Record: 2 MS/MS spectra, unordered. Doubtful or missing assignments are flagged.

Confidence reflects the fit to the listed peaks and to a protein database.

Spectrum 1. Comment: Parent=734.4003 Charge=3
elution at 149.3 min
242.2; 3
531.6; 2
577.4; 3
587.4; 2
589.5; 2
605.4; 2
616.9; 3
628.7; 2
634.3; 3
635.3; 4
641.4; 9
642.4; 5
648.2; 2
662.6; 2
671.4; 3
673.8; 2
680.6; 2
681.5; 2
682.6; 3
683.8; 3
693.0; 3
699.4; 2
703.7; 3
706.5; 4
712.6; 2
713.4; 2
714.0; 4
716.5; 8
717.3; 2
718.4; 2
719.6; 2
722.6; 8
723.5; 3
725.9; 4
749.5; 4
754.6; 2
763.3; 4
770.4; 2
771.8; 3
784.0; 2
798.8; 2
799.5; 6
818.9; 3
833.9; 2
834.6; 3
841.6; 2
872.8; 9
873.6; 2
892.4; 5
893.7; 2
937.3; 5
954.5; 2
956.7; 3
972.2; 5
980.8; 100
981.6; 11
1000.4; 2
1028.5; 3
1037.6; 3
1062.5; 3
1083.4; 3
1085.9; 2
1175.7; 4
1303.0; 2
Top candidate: [Carbamidomethyl]-ALSEFVIEGIETTIPFHLK
Confidence: leaning, 75%
Runners-up: something else - doubtful, 25%
Fragment matches: 587.4 -> b5-H2O | 641.4 -> y5 | 642.4 -> y5 iso1 | 693.0 -> y12^2 | 749.5 -> y13^2 | 754.6 -> y6 | 872.8 -> y15^2 | 937.3 -> y16^2 | 956.7 -> y8 | 980.8 -> y17^2

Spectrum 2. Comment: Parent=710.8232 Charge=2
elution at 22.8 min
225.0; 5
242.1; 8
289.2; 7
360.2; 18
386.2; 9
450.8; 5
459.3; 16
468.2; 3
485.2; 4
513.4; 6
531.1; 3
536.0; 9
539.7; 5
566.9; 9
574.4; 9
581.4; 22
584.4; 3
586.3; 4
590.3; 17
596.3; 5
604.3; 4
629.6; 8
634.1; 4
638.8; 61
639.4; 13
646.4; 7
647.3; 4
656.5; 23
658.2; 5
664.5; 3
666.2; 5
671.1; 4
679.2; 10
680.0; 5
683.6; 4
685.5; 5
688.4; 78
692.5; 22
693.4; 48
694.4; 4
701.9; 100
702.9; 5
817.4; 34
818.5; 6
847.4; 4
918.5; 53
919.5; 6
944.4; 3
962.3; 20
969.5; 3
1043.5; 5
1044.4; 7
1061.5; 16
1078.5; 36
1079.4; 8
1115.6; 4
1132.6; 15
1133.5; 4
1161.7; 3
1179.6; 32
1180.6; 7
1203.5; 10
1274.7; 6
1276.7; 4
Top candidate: [Carbamidomethyl]-SPTC[Carbamidomethyl]TDQDVAAAK
Confidence: leaning, 65%
Runners-up: something else - doubtful, 35%
Fragment matches: 242.1 -> b2 | 289.2 -> y3 | 360.2 -> y4 | 459.3 -> y5 | 485.2 -> b4-H2O | 539.7 -> y10^2 | 574.4 -> y6 | 581.4 -> y11-H2O^2 | 586.3 -> b5-H2O | 590.3 -> y11^2 | 604.3 -> b5 | 638.8 -> y12^2 | 701.9 -> parent-H2O^2 | 817.4 -> y8 | 818.5 -> y8 iso1 | 847.4 -> b7 | 918.5 -> y9 | 919.5 -> y9 iso1 | 944.4 -> b8-H2O | 962.3 -> b8 | 1043.5 -> b9-H2O | 1044.4 -> b9-NH3 | 1061.5 -> b9 | 1078.5 -> y10 | 1079.4 -> y10 iso1 | 1115.6 -> b10-NH3 | 1132.6 -> b10 | 1133.5 -> b10 iso1 | 1179.6 -> y11 | 1180.6 -> y11 iso1 | 1203.5 -> b11 | 1274.7 -> b12 | 1276.7 -> y12

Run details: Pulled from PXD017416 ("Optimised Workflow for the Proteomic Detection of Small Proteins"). This one is from Bacillus subtilis subsp. subtilis str. 168. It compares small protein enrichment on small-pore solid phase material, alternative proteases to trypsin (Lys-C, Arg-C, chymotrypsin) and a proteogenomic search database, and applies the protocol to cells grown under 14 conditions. Sample conditions: strain: 168 trp+; material: cells; extract: trypsin digest; method: LTQ Orbitrap Elite, CID. The protease used was trypsin. Fragmentation = CID. Fragment tolerance: 0.5 m/z.